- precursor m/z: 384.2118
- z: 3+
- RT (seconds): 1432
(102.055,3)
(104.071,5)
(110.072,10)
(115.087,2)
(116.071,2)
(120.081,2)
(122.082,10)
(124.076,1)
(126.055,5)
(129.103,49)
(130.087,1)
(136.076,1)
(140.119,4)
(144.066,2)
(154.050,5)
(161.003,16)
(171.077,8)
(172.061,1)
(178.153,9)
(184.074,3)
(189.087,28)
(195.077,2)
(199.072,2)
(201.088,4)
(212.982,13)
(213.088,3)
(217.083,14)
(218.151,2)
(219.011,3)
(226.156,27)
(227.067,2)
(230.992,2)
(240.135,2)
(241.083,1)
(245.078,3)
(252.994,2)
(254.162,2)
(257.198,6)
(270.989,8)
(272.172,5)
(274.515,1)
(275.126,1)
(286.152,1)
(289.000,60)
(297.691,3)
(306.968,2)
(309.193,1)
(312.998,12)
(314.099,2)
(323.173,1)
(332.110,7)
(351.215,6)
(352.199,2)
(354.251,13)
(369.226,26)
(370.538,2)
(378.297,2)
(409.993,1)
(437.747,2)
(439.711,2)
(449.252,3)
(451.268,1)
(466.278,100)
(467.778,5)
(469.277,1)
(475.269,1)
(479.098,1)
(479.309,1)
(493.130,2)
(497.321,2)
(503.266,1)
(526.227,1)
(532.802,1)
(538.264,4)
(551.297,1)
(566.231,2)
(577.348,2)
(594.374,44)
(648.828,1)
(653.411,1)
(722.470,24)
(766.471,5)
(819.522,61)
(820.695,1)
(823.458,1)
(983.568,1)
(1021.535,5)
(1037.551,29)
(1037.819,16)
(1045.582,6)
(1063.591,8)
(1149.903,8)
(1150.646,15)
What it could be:
  SEDPKKPPRP (0.99)
PTMs: none
Formula: C50H83N15O16
Theoretical neutral mass: 1149.6142 Da
Intensity explained: 53%
Backbone bonds with an ion: 9 of 9
Taxon: Homo sapiens
Order not shown by the fragments: none
Peak labels: 116.07 y1, 272.17 y2, 369.23 y3, 466.28 y4, 594.37 y5, 297.69 y5 2+, 722.47 y6, 819.52 y7, 467.78 y8 2+, 1063.59 y9, 217.08 b2, 332.11 b3, 254.16 y2-H2O, 351.22 y3-H2O, 352.20 y3-NH3, 449.25 y4-NH3, 577.35 y5-NH3, 1045.58 y9-H2O, 199.07 b2-H2O, 314.10 b3-H2O, 189.09 a2, 213.09 internal-DP, 226.16 internal-PK, 227.07 internal-ED-H2O, 245.08 internal-ED, 257.20 internal-KK, 354.25 internal-PKK, 469.28 internal-DPKK, 479.31 internal-KPPR, 102.06 E immonium

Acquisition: Biological source: Homo sapiens. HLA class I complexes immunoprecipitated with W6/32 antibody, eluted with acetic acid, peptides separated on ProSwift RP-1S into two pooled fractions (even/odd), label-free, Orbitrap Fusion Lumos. Recorded for this sample: strain: HCT116; material: colon cancer cells. Protease digestion: not performed. Data were collected on Orbitrap Fusion Lumos.